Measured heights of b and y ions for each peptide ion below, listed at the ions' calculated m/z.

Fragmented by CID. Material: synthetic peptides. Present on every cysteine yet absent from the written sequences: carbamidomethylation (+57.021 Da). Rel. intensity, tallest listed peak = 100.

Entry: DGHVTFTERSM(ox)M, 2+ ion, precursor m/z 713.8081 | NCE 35
297.094 : 2% = y2
310.115 : 37% = b3
329.153 : 1% = b6²⁺
384.126 : 3% = y3
409.183 : 26% = b4
444.198 : 1% = b8²⁺
459.196 : 1% = y7²⁺
510.231 : 13% = b5
522.249 : 2% = b9²⁺
540.227 : 9% = y4
559.254 : 1% = y9²⁺
565.765 : 4% = b10²⁺
627.784 : 44% = y10²⁺
639.283 : 41% = b11²⁺
656.295 : 20% = y11²⁺
657.299 : 12% = b6
669.269 : 12% = y5
758.347 : 4% = b7
770.317 : 28% = y6
887.389 : 6% = b8
917.386 : 36% = y7
1018.433 : 100% = y8
1043.490 : 7% = b9
1117.502 : 28% = y9
1130.522 : 4% = b10
1254.561 : 1% = y10
1277.558 : 1% = b11

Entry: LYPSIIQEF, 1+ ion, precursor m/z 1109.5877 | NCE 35
374.207 : 1% = b3
423.187 : 3% = y3
461.239 : 1% = b4
536.271 : 3% = y4
574.324 : 6% = b5
649.356 : 2% = y5
687.408 : 16% = b6
736.388 : 1% = y6
815.466 : 15% = b7
833.440 : 100% = y7
944.509 : 30% = b8
996.504 : 2% = y8

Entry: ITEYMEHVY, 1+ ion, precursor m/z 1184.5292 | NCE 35
344.182 : 1% = b3
418.208 : 5% = y3
507.245 : 1% = b4
547.251 : 2% = y4
638.285 : 1% = b5
678.292 : 2% = y5
767.328 : 3% = b6
841.355 : 5% = y6
904.387 : 50% = b7
970.398 : 2% = y7
1003.455 : 100% = b8
1071.445 : 1% = y8

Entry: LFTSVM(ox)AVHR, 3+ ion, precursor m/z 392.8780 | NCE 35
156.593 : 1% = y2²⁺
175.119 : 1% = y1
206.127 : 1% = y3²⁺
241.645 : 1% = y4²⁺
261.160 : 17% = b2
312.178 : 3% = y2
315.163 : 3% = y5²⁺
362.207 : 2% = b3
364.697 : 2% = y6²⁺
408.213 : 8% = y7²⁺
411.246 : 2% = y3
449.239 : 1% = b4
458.737 : 100% = y8²⁺
482.283 : 3% = y4
501.758 : 1% = b9²⁺
532.271 : 19% = y9²⁺
548.308 : 1% = b5
629.319 : 1% = y5
695.343 : 1% = b6
728.387 : 1% = y6
766.380 : 1% = b7
815.419 : 1% = y7
865.449 : 1% = b8

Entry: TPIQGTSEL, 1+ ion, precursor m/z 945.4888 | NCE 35
312.192 : 5% = b3
348.177 : 1% = y3
440.250 : 40% = b4
449.224 : 1% = y4
497.272 : 20% = b5
506.246 : 4% = y5
598.320 : 29% = b6
634.304 : 64% = y6
685.352 : 17% = b7
747.388 : 23% = y7
814.394 : 100% = b8
844.441 : 13% = y8

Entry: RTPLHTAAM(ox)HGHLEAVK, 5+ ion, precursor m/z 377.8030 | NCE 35
123.594 : 1% = y2²⁺
129.582 : 12% = b2²⁺
147.113 : 15% = y1
159.113 : 1% = y3²⁺
178.108 : 10% = b3²⁺
202.455 : 1% = b5³⁺
223.634 : 1% = y4²⁺
232.806 : 1% = y6³⁺
234.650 : 1% = b4²⁺
236.138 : 1% = b6³⁺
246.181 : 5% = y2
258.156 : 15% = b2
283.496 : 1% = b8³⁺
297.500 : 1% = y8³⁺
317.218 : 53% = y3
346.511 : 7% = y9³⁺
353.703 : 13% = b6²⁺
370.190 : 4% = y10³⁺
377.216 : 1% = y7²⁺
378.194 : 1% = b10³⁺
389.222 : 17% = b7²⁺
393.869 : 67% = y11³⁺
397.201 : 4% = b11³⁺
424.741 : 92% = b8²⁺
445.746 : 55% = y8²⁺
446.261 : 100% = y4
468.293 : 62% = b4
473.238 : 63% = y13³⁺
480.582 : 12% = b13³⁺
498.258 : 6% = b9²⁺
519.263 : 7% = y9²⁺
523.597 : 17% = b14³⁺
543.284 : 4% = y15³⁺
554.782 : 37% = y10²⁺
559.345 : 13% = y5
566.788 : 2% = b10²⁺
580.298 : 1% = b16³⁺
590.301 : 10% = y11²⁺
595.298 : 8% = b11²⁺
605.352 : 3% = b5
640.824 : 3% = y12²⁺
663.828 : 5% = b12²⁺
696.404 : 3% = y6
706.399 : 1% = b6
709.354 : 1% = y13²⁺
720.370 : 1% = b13²⁺
753.425 : 3% = y7
777.437 : 1% = b7
784.891 : 1% = b14²⁺
820.410 : 1% = b15²⁺
848.474 : 1% = b8
890.484 : 1% = y8
995.509 : 1% = b9
1037.520 : 1% = y9

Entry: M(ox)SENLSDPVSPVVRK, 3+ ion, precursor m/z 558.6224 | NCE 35
235.075 : 5% = b2
251.179 : 2% = y4²⁺
299.705 : 8% = y5²⁺
303.214 : 3% = y2
343.221 : 25% = y6²⁺
364.117 : 10% = b3
392.756 : 3% = y7²⁺
402.282 : 6% = y3
441.282 : 100% = y8²⁺
478.160 : 11% = b4
498.795 : 17% = y9²⁺
501.351 : 11% = y4
542.311 : 69% = y10²⁺
591.244 : 10% = b5
598.404 : 38% = y5
598.854 : 38% = y11²⁺
655.875 : 51% = y12²⁺
678.276 : 9% = b6
685.436 : 30% = y6
720.396 : 30% = y13²⁺
763.912 : 19% = y14²⁺
764.377 : 24% = b14²⁺
784.504 : 6% = y7
793.303 : 28% = b7
881.557 : 6% = y8
890.356 : 4% = b8
989.424 : 8% = b9
1076.456 : 1% = b10
1083.616 : 1% = y10

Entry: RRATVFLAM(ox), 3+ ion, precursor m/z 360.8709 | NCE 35
157.108 : 1% = b2²⁺
166.053 : 14% = y1
192.627 : 1% = b3²⁺
237.090 : 4% = y2
243.151 : 1% = b4²⁺
292.685 : 1% = b5²⁺
313.210 : 1% = b2
350.174 : 1% = y3
366.219 : 1% = b6²⁺
422.761 : 10% = b7²⁺
458.280 : 100% = b8²⁺
485.294 : 1% = b4
497.243 : 1% = y4
584.363 : 1% = b5
731.431 : 1% = b6
844.515 : 1% = b7

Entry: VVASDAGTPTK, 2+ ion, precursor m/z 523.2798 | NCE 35
147.113 : 1% = y1
199.144 : 22% = b2
248.160 : 1% = y2
252.145 : 1% = y5²⁺
270.181 : 5% = b3
287.663 : 1% = y6²⁺
345.177 : 16% = y7²⁺
345.213 : 16% = y3
357.213 : 2% = b4
424.211 : 3% = y9²⁺
446.261 : 5% = y4
472.240 : 4% = b5
473.746 : 2% = y10²⁺
503.282 : 8% = y5
543.277 : 4% = b6
574.320 : 7% = y6
600.299 : 3% = b7
689.346 : 6% = y7
701.346 : 10% = b8
776.378 : 16% = y8
798.399 : 1% = b9
847.416 : 100% = y9
899.447 : 2% = b10
946.484 : 2% = y10

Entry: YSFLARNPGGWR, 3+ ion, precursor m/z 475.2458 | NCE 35
175.119 : 3% = y1
209.614 : 1% = y3²⁺
251.103 : 14% = b2
286.651 : 12% = y5²⁺
361.198 : 2% = y2
369.700 : 2% = b6²⁺
398.171 : 2% = b3
418.220 : 9% = y3
421.723 : 5% = y7²⁺
426.722 : 3% = b7²⁺
457.241 : 48% = y8²⁺
475.241 : 1% = y4
475.248 : 1% = b8²⁺
511.255 : 3% = b4
513.783 : 24% = y9²⁺
532.270 : 1% = b10²⁺
572.294 : 6% = y5
582.292 : 2% = b5
587.317 : 100% = y10²⁺
625.309 : 1% = b11²⁺
630.833 : 22% = y11²⁺
686.337 : 3% = y6
738.393 : 2% = b6
842.438 : 1% = y7
852.436 : 3% = b7
1006.510 : 1% = b9

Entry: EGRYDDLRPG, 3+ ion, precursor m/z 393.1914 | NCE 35
173.092 : 31% = y2
221.642 : 10% = y4²⁺
279.156 : 24% = y5²⁺
311.135 : 1% = b5²⁺
329.193 : 100% = y3
336.669 : 14% = y6²⁺
343.172 : 1% = b3
368.648 : 1% = b6²⁺
418.201 : 1% = y7²⁺
425.190 : 1% = b7²⁺
442.277 : 49% = y4
496.251 : 1% = y8²⁺
503.241 : 1% = b8²⁺
506.236 : 1% = b4
524.762 : 1% = y9²⁺
551.767 : 1% = b9²⁺
557.304 : 25% = y5
621.263 : 1% = b5
672.331 : 1% = y6
736.290 : 1% = b6

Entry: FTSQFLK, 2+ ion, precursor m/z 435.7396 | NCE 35
147.113 : 4% = y1
249.123 : 29% = b2
260.197 : 2% = y2
311.682 : 1% = y5²⁺
336.155 : 1% = b3
362.205 : 1% = y6²⁺
407.265 : 3% = y3
464.214 : 1% = b4
535.324 : 3% = y4
611.282 : 1% = b5
622.356 : 100% = y5
723.404 : 14% = y6
724.366 : 11% = b6

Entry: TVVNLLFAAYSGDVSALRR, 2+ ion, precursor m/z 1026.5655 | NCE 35
300.192 : 2% = b3
331.220 : 5% = y2
414.235 : 6% = b4
444.304 : 5% = y3
515.341 : 5% = y4
527.319 : 30% = b5
562.296 : 3% = y10²⁺
602.373 : 28% = y5
633.333 : 7% = y12²⁺
640.403 : 6% = b6
701.442 : 100% = y6
763.410 : 9% = y14²⁺
787.471 : 8% = b7
816.469 : 4% = y7
858.508 : 9% = b8
873.490 : 6% = y8
926.507 : 27% = y17²⁺
929.545 : 14% = b9
939.510 : 2% = b18²⁺
960.522 : 16% = y9
1092.609 : 11% = b10
1123.585 : 6% = y10
1179.641 : 9% = b11
1194.623 : 10% = y11
1236.662 : 9% = b12
1265.660 : 13% = y12
1351.689 : 13% = b13
1412.728 : 8% = y13
1525.812 : 5% = y14
1537.790 : 2% = b15
1608.827 : 10% = b16
1638.896 : 1% = y15
1721.911 : 1% = b17
1752.939 : 1% = y16
1852.008 : 2% = y17
1878.012 : 14% = b18

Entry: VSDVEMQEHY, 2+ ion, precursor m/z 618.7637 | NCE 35
182.081 : 1% = y1
187.108 : 8% = b2
302.135 : 28% = b3
319.140 : 7% = y2
354.145 : 1% = y5²⁺
401.203 : 21% = b4
418.666 : 1% = y6²⁺
448.183 : 11% = y3
468.200 : 1% = y7²⁺
525.714 : 10% = y8²⁺
528.227 : 15% = b9²⁺
530.246 : 22% = b5
569.229 : 10% = y9²⁺
576.241 : 29% = y4
661.286 : 13% = b6
707.282 : 53% = y5
789.345 : 9% = b7
836.324 : 100% = y6
918.387 : 5% = b8
935.393 : 21% = y7
1050.420 : 44% = y8
1055.446 : 3% = b9
1137.452 : 14% = y9